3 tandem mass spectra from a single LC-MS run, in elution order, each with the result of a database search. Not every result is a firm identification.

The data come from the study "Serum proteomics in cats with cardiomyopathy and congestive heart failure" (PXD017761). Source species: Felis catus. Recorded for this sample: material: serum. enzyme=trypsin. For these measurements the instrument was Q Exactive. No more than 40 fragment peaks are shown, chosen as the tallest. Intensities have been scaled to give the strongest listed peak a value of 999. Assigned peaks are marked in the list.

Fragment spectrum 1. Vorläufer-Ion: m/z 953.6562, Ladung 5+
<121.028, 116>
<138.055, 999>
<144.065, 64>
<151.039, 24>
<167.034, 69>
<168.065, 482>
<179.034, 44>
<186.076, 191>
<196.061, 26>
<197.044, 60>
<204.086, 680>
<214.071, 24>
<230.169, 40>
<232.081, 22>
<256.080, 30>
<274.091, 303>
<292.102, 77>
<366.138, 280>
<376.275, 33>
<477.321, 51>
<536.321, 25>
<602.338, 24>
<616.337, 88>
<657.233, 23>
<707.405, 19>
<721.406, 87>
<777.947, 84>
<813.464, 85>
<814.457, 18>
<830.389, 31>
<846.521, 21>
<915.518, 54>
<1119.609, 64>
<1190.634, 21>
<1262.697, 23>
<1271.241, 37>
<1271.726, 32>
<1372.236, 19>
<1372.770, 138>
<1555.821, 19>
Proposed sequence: no peptide assigned

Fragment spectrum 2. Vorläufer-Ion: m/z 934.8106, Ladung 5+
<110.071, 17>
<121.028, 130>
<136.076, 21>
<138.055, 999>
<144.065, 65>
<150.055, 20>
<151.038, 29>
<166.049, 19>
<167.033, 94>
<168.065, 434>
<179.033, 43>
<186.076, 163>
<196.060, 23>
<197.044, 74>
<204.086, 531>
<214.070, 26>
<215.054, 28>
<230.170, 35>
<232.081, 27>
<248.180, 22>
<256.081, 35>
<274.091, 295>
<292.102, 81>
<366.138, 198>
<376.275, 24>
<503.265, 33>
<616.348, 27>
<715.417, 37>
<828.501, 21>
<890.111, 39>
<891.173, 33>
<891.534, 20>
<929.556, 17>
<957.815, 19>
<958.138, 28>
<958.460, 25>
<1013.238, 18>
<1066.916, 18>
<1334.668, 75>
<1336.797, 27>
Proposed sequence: unidentified

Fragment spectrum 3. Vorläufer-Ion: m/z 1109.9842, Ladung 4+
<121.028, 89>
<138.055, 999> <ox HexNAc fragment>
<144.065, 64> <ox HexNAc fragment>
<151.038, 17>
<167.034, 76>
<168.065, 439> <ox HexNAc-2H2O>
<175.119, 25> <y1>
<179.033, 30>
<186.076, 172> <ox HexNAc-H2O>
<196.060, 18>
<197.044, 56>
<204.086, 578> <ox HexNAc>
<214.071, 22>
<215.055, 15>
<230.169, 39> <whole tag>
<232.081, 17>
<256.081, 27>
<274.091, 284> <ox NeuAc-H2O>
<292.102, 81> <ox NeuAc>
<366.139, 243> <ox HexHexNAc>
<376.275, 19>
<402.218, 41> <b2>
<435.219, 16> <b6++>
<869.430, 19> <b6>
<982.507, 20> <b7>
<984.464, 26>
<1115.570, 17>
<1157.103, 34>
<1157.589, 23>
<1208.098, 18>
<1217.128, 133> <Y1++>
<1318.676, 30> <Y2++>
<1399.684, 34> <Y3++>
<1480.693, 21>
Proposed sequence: (tmt)-GDTHTQILEGLGFN(HexNAc4Hex5NeuAc2)LTER at M+2 (90%)
Calculated mass: 4433.9317 Da | Share of listed intensity explained: 86% | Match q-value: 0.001 | Taxon: Felis catus